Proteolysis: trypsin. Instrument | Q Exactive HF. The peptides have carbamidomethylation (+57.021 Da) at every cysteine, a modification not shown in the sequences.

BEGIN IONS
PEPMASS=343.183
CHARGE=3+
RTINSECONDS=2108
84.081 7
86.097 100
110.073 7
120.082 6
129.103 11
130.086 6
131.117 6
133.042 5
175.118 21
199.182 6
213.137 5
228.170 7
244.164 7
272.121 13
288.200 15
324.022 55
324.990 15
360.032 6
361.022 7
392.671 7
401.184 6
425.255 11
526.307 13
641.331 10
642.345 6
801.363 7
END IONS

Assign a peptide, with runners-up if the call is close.
#1 IICDTHLR (confidence 99%)

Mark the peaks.
86.097 = imm(L/I), 175.118 = y1, 288.200 = y2, 526.307 = y4, 425.255 = y3, 641.331 = y5, 392.671 = y6-NH3^2+, 110.073 = imm(H), 801.363 = y6, 199.182 = a2, 401.184 = y6^2+, 133.042 = imm(C(cam)), 213.137 = y3^2+